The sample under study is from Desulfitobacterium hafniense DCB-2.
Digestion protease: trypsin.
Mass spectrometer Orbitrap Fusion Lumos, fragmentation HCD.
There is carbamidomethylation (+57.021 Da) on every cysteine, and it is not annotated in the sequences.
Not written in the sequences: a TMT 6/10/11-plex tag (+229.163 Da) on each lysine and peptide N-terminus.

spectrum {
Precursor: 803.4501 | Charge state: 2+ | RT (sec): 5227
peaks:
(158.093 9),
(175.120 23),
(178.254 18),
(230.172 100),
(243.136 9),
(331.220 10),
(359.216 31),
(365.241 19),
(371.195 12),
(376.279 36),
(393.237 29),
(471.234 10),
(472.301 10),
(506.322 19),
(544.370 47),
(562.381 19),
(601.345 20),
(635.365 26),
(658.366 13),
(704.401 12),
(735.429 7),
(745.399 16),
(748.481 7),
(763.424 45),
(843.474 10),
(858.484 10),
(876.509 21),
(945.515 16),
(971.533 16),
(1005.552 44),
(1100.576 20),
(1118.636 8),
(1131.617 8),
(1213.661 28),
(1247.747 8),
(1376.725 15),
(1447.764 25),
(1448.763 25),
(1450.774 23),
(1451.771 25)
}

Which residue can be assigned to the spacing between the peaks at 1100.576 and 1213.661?
The residue matching the gap of 113.085 is leucine or isoleucine (L/I), residue mass 113.084.

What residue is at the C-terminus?
Arginine (R).

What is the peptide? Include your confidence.
YLEQLEINQAR [99%]

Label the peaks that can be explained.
{"y1": 175.120, "y5": 601.345, "y7": 843.474, "y8": 971.533, "y9": 1100.576, "y10": 1213.661, "b1": 393.237, "b2": 506.322, "b3": 635.365, "b4": 763.424, "b5": 876.509, "b6": 1005.552, "b7": 1118.636, "y1-NH3": 158.093, "y4-NH3": 471.234, "a1": 365.241, "a4": 735.429, "internal-LE": 243.136, "internal-LEQ": 371.195, "tag ion": 230.172}

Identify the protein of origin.
cysteine-S-conjugate beta-lyase (Dhaf_4223, B8FUG0), residues 265 to 275.

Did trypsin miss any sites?
None were missed.

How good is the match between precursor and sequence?
theoretical_mz=803.4435; error=+8.2 ppm.